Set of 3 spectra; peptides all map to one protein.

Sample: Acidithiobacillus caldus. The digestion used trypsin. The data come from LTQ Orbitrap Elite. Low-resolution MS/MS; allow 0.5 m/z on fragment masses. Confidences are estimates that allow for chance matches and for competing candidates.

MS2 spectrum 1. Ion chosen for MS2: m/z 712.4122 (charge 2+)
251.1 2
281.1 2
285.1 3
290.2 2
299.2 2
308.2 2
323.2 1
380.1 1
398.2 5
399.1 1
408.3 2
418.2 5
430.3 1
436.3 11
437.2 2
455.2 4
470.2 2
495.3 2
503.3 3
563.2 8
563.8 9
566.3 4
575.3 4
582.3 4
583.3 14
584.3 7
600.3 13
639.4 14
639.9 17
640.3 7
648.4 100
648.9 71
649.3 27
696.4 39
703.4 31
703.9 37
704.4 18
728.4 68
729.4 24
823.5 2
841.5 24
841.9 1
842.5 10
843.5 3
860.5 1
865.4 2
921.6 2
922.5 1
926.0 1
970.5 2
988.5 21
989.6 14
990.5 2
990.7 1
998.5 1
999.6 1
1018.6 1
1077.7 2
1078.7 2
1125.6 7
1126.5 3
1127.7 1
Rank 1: KGIHFIPQRAEK - 0.99
Explained peaks: [(503.3, "y4"), (728.4, "y6"), (841.5, "y7"), (988.5, "y8"), (1125.6, "y9"), (563.8, "y9 2+"), (648.4, "y11 2+"), (436.3, "b4"), (583.3, "b5"), (696.4, "b6"), (921.6, "b8"), (1077.7, "b9"), (823.5, "y7-H2O"), (970.5, "y8-H2O"), (281.1, "b3-H2O"), (418.2, "b4-H2O"), (566.3, "b5-NH3"), (639.4, "b11 2+ or y11-H2O 2+"), (703.4, "prec-H2O 2+"), (437.2, "b4 13C"), (584.3, "b5 13C"), (729.4, "y6 13C"), (922.5, "b8 13C"), (989.6, "y8 13C"), (1078.7, "b9 13C"), (1126.5, "y9 13C")]

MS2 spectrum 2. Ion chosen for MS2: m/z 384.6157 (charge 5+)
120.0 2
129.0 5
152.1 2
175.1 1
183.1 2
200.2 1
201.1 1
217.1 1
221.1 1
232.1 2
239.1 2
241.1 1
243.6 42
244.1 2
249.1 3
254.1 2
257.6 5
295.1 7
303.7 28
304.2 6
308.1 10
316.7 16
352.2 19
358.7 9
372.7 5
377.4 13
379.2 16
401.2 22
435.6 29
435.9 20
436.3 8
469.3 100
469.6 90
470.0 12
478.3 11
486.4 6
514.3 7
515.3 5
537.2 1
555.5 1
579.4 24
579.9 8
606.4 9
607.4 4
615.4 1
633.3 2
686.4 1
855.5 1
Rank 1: REDITFPIRPYVERK - 0.98
Explained peaks: [(316.7, "y7 3+"), (579.4, "y9 2+"), (435.6, "y10 3+"), (469.3, "y11 3+"), (401.2, "b3"), (514.3, "b4"), (308.1, "b5 2+")]

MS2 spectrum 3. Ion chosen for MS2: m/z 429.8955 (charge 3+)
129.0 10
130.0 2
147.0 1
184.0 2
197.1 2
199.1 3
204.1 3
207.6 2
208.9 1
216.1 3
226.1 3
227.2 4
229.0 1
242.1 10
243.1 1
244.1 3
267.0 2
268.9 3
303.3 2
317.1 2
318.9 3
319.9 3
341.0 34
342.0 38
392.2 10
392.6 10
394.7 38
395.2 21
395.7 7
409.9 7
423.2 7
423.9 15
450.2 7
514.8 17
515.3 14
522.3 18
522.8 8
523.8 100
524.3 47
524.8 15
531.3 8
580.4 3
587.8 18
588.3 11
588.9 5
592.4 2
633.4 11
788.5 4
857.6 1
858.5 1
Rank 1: LKEEPMEQRK - 0.99
Explained peaks: [(303.3, "y2"), (788.5, "y6"), (394.7, "y6 2+"), (523.8, "y8 2+"), (587.8, "y9 2+"), (392.6, "y9 3+"), (242.1, "b2"), (129.0, "y1-H2O"), (450.2, "y7-H2O 2+"), (514.8, "y8-H2O 2+"), (423.9, "prec-H2O 3+")]

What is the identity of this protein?
Sulfide-quinone reductase (BAE27_14210, A0A1E7YUC4).

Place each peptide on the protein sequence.
REDITFPIRPYVERK (55-69), KGIHFIPQRAEK (69-80), LKEEPMEQRK (424-433).

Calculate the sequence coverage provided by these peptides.
8% coverage, from 36 of 435 residues.